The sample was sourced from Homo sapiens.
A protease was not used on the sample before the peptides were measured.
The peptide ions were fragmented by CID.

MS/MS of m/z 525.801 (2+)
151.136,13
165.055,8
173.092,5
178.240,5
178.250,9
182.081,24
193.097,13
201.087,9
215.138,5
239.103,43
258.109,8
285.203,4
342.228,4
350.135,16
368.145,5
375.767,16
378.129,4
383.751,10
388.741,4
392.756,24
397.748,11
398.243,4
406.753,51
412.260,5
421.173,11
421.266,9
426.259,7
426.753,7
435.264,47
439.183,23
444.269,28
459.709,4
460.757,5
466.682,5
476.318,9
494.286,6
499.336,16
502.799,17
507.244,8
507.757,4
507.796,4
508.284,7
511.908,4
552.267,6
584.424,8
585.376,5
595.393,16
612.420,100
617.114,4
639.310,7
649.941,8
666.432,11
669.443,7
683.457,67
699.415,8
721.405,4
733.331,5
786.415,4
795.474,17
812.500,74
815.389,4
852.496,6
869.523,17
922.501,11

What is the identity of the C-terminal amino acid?
The residue is tyrosine (Y).

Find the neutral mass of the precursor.
It comes to 1049.587 Da, via (m/z − 1.00728) × 2.

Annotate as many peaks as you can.
182.08 (y1+ +Y), 239.10 (y2+ +G), 368.15 (y3+ +E), 439.18 (y4+ +A), 552.27 (y5+ +I), 922.50 (y8+ +RTL), 285.20 (b2+ +KR), 499.34 (b4+ +TL), 612.42 (b5+ +I), 683.46 (b6+ +A), 342.23 (b6++), 812.50 (b7+ +E), 406.75 (b7++), 869.52 (b8+ +G), 435.26 (b8++), 350.14 (y3-H2O+), 421.17 (y4-H2O+), 595.39 (b5-NH3+), 666.43 (b6-NH3+), 795.47 (b7-NH3+), 397.75 (b7-H2O++), 398.24 (b7-NH3++), 852.50 (b8-NH3+), 426.26 (b8-H2O++), 426.75 (b8-NH3++), 584.42 (a5+), 173.09 (int AE-CO), 201.09 (int AE), 215.14 (int TL), 258.11 (int AEG)

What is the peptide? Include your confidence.
1) KRTLIAEGY (prob. 99%)

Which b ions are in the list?
b2, b4, b5, b6, b7 and b8.

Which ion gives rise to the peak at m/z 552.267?
The signal at m/z 552.267 is annotated y5+: the last 5 residues (IAEGY), charge 1+.